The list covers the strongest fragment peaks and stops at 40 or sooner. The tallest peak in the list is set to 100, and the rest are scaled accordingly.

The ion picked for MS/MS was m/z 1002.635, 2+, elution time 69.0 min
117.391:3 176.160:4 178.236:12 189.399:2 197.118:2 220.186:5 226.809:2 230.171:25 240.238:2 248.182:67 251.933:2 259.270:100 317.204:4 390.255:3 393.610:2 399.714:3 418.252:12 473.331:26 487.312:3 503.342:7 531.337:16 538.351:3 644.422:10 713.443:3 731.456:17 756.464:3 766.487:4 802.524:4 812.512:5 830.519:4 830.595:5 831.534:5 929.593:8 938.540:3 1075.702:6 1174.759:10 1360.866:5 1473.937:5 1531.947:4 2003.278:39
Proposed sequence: [TMT6plex]-STLLSVVSSAK[TMT6plex]PK[TMT6plex]
Confidence in the match: 99%
PTMs: a TMT 6/10/11-plex tag on the N-terminus, a TMT 6/10/11-plex tag on K11 and a TMT 6/10/11-plex tag on K13
Formula: C82[13C]12H165N18[15N]3O25
Matched intensity: 42%
Bonds covered: 9 of 12
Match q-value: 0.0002
From protein: GTPase Obg (obg, P20964)
Position in protein: 172-184
Organism: Bacillus subtilis
Precursor neutral mass: 2003.255 Da
Interpreted peaks: 473.331: y2, 830.595: y3, 1075.702: y6, 538.351: y6++, 1174.759: y7, 1360.866: y9, 1473.937: y10, 317.204: b1, 418.252: b2, 531.337: b3, 644.422: b4, 731.456: b5, 830.519: b6, 929.593: b7, 1531.947: b11, 766.487: b11++, 713.443: b5-H2O, 812.512: b6-H2O, 390.255: a2, 503.342: a3, 802.524: a6, 230.171: intact tag

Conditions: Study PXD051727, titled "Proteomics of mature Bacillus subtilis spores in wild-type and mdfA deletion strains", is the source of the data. Organism of origin: Bacillus subtilis PY79. Sample details: strain: PY79; material: mature spores; extract: high pH reversed-phase peptide fraction; fraction: 8. Protease: trypsin. The mass spectrometer was Orbitrap Fusion.